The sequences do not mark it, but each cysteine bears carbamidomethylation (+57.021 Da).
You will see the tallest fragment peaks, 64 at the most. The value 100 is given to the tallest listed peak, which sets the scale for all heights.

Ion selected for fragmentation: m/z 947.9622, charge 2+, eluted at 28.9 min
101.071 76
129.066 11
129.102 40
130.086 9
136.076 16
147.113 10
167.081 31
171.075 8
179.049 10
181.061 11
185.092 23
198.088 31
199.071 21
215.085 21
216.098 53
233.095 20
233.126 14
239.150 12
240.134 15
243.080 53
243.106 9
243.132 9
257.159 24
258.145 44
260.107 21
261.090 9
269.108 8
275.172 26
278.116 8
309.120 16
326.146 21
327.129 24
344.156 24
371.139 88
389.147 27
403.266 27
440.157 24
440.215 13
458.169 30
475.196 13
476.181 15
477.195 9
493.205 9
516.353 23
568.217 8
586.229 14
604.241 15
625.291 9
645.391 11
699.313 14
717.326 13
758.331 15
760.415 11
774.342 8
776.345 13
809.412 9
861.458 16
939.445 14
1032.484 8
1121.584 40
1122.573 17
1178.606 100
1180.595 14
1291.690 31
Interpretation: EMQSQLGPYTDELKQK
Estimated probability: 99%
Lower-ranked matches: nothing close
Theoretical neutral mass: 1893.9142 Da
Precursor mass error: -2.3 ppm
Explained intensity: 73%
Backbone bonds with an ion: 13 of 15
Precursor neutral mass: 1893.910 Da
Stretches of unproven order: E1-M2, P8-Y9
Peak labels: {"y10": 1178.606, "b3-H2O": 371.139, "imm. Q": 101.071, "b2-H2O": 243.080, "int QS": 216.098, "y2-NH3": 258.145, "y9": 1121.584, "y1-H2O": 129.102, "int QS-H2O": 198.088, "y11": 1291.690, "b4-H2O": 458.169, "b3": 389.147, "y3": 403.266, "y2": 275.172, "y2-H2O": 257.159, "int QSQ": 344.156, "y4": 516.353, "int QSQ-H2O": 326.146, "int MQ": 260.107, "a2": 233.095, "y7": 861.458, "imm. Y": 136.076, "b5": 604.241, "b4": 476.181, "b6-H2O": 699.313, "b5-H2O": 586.229, "precursor-NH3++": 939.445, "int MQSQ": 475.196, "b6": 717.326, "y5": 645.391, "y6": 760.415, "y1": 147.113, "y1-NH3": 130.086, "b2": 261.090, "int EL": 243.132, "int PYTD": 477.195, "y14-NH3++": 809.412, "b7": 774.342}

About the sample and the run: Sampled organism(s): Salmo salar. Proteins were proteolysed with trypsin. The measurements used Q Exactive as the mass spectrometer and HCD for fragmentation.